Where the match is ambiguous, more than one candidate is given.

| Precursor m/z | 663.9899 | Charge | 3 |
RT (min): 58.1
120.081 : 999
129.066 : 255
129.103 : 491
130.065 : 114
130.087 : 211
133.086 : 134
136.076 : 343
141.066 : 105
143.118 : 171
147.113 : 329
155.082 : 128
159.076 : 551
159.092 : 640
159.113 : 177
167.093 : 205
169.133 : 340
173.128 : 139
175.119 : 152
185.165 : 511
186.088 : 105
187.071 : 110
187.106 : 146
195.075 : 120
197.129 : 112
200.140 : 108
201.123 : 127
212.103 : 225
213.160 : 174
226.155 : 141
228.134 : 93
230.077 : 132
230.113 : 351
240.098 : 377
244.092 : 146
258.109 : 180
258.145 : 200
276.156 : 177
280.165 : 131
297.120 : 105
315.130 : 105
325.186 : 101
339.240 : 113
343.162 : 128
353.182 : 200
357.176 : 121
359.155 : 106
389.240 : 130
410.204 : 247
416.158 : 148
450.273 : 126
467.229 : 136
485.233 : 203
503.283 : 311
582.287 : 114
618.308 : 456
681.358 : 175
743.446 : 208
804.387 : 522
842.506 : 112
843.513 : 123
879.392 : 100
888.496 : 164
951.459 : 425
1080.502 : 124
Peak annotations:
147.11: y1
276.16: y2
389.24: y3
503.28: y4
618.31: y5
804.39: y6
951.46: y7
1080.50: y8
315.13: b2
485.23: b4
582.29: b5
681.36: b6
129.10: y1-H2O
130.09: y1-NH3
258.15: y2-H2O
297.12: b2-H2O
410.20: b3-H2O
467.23: b4-H2O
159.08: a1
155.08: int. GP
169.13: int. PV-CO
173.13: int. VT-CO
197.13: int. PV
200.14: int. NL-CO
201.12: int. VT
212.10: int. TQ-H2O
228.13: int. NL
230.08: int. DN
230.11: int. TQ
240.10: int. QE-H2O
258.11: int. QE
343.16: int. DNL
357.18: int. NLE
359.16: int. TQE
416.16: int. WDN
120.08: F immonium
159.09: W immonium
Proposed sequence: E(cam)QLGPVTQEFWDNLEK
Estimated confidence: uncertain, 55%
Next best: (cam)-EQLGPVTQEFWDNLEK (outside chance, 30%)

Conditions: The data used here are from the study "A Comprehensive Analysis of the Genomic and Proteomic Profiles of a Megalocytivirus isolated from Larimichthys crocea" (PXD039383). The analysed material came from Megalocytivirus sp. Sample details: strain: FD201807; material: supernatant of virus-infected cells; genome: OQ475017. Digestion enzyme: trypsin. The peptide ions were fragmented by HCD; the mass spectrometer was Q Exactive HF.